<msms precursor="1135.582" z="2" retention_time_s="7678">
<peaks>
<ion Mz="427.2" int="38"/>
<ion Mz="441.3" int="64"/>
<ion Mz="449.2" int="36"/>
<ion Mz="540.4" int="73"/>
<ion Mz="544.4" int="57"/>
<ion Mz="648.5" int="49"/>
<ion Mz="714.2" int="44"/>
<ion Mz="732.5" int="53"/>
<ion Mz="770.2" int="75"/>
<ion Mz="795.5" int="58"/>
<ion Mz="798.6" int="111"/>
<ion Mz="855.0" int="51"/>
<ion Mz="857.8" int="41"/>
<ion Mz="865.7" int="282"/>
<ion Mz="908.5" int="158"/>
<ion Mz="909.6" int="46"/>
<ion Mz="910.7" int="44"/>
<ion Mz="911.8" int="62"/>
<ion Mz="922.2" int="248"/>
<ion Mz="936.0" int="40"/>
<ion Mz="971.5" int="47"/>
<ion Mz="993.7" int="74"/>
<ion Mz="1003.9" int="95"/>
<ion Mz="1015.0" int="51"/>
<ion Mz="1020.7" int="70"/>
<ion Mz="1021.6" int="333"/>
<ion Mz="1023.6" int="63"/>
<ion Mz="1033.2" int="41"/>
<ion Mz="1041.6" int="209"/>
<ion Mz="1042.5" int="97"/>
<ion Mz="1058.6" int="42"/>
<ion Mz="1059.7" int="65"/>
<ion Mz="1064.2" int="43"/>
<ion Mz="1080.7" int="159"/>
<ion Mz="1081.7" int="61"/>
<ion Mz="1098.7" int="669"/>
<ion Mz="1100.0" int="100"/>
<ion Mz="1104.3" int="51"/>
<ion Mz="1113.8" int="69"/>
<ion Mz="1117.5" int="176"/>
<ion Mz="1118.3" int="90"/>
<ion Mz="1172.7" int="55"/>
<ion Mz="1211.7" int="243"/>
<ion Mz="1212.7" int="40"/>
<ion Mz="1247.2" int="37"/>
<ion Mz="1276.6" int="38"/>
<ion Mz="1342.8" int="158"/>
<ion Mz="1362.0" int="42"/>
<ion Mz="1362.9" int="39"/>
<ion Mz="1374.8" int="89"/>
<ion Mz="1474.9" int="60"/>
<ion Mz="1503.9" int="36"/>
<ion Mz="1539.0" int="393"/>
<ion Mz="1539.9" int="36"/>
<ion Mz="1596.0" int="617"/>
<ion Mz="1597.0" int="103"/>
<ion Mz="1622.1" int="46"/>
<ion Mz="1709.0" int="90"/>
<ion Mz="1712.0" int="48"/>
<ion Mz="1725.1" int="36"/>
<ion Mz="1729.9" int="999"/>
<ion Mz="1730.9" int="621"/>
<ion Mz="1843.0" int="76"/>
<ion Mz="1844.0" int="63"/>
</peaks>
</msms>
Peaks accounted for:
449.2  b4
544.4  b5-H2O
732.5  b7
770.2  y16 2+
798.6  y17 2+
855.0  y18 2+
911.8  y19 2+
1023.6  y11-H2O
1041.6  y11
1042.5  y11 M+1
1059.7  b10
1080.7  y12-H2O
1098.7  y12
1172.7  b11
1211.7  y13
1342.8  y14
1539.0  y16
1539.9  y16 M+1
1596.0  y17
1597.0  y17 M+1
1709.0  y18
1725.1  b17
Top hit: SVFDIIGPVMIGPSSSHTAGAAR
Confidence: very high
Formula: C99H160N28O31S
Monoisotopic mass: 2269.1525 Da
Intensity explained: 42%
Bond coverage: 9 of 22
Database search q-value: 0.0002
Protein match: Probable L-serine dehydratase, beta chain (sdaAB, O34635)

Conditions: Organism of origin: Bacillus subtilis subsp. subtilis str. 168. Digestion protease: trypsin. Ions fragmented via CID. The fragment scans are low resolution (about ±0.5 m/z).